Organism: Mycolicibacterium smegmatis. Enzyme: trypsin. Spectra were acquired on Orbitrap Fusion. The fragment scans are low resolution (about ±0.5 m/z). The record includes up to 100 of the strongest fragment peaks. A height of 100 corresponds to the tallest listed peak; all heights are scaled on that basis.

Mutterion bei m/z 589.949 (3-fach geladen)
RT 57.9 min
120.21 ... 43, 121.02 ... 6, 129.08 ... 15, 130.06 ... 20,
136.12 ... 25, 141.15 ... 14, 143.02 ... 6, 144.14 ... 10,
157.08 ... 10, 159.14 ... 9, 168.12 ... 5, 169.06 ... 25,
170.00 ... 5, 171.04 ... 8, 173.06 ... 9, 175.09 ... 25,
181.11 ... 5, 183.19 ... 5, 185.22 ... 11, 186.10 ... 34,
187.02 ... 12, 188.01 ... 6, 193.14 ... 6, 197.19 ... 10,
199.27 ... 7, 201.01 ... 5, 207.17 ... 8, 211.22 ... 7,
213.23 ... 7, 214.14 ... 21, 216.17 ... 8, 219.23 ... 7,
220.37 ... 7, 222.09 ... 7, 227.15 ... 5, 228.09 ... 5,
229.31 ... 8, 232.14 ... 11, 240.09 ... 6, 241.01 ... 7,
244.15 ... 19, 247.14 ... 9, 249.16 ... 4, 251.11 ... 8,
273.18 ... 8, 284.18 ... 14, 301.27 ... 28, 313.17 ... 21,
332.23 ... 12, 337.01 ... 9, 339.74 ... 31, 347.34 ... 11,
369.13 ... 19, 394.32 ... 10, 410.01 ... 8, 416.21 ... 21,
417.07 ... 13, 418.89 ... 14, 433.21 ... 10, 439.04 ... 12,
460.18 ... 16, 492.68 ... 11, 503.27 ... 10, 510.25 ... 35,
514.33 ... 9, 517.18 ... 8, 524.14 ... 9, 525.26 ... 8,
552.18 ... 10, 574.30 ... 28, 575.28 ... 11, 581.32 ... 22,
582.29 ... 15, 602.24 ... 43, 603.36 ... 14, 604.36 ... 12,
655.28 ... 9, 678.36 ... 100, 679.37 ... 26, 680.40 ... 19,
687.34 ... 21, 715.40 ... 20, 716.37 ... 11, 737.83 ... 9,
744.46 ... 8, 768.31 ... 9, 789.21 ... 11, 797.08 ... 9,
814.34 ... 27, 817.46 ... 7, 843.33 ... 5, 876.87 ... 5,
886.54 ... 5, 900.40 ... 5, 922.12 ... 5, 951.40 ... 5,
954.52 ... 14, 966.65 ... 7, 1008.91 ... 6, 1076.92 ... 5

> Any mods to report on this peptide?
The answer is no.

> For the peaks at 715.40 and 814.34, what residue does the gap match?
gap=98.94; residue=valine (V); residue mass=99.07

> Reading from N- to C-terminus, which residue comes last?
Arginine, i.e. R.

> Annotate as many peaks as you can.
175.09: y1 +R, 347.34: y3 +AT, 510.25: y4 +Y, 581.32: y5 +A, 678.36: y6 +P, 339.74: y6++, 954.52: y8 +FE, 416.21: b3 +YHD, 602.24: b5 +DA, 715.40: b6 +I, 814.34: b7 +V, 157.08: y1-H2O, 737.83: b13-H2O++, 273.18: a2, 687.34: a6, 120.21: immonium F, 136.12: immonium Y, 603.36: b5 M+1, 679.37: y6 M+1, 716.37: b6 M+1

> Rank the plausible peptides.
YHDDAIVFEPAYATR (firm)

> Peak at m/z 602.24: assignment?
Assignment for m/z 602.24: b5, i.e. the first 5 residues (YHDDA), charge 1+.

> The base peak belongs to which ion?
m/z 678.36 is y6: the last 6 residues (PAYATR), charge 1+.